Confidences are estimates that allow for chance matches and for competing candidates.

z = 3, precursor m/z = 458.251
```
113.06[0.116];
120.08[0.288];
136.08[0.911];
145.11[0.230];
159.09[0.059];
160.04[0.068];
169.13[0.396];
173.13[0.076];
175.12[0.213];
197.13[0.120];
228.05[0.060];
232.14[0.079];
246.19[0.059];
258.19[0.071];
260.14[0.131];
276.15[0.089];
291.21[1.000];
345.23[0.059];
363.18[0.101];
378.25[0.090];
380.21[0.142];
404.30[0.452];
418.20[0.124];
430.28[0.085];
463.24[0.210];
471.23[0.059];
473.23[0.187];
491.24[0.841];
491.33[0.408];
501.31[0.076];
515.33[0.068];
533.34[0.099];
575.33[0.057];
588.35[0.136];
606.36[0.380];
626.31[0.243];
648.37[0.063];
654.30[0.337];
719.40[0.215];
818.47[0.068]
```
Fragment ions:
imm Y: 136.08
tag ion: 145.11
b1: 276.15
y1: 291.21
b2: 363.18
y2: 404.30
a3: 463.24
b3-H2O: 473.23
b3: 491.24
y3: 491.33
y4-H2O: 588.35
y4: 606.36
a4: 626.31
b4: 654.30
Best match: [+144.1021]-MSQYLDSLK[+144.1021] (confidence 0.99)
Modified residues: an iTRAQ 4-plex tag on the N-terminus and an iTRAQ 4-plex tag on K9
Explained intensity: 65%
Bonds covered: 8 of 8
Protein: NADH-cytochrome b5 reductase 1 (Cyb5r1, Q9DB73)
Observed mass: 1371.731 Da

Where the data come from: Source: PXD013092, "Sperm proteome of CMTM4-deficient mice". Material from Mus musculus was analysed. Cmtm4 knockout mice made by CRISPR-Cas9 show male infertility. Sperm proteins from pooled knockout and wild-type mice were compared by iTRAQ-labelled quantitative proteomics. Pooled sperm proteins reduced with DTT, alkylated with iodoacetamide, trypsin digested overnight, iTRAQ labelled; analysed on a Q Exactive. Conditions of this sample: material: sperm; itraq mix: Cmtm4 knockout and wild type. The sample was digested using trypsin. The instrument was Q Exactive.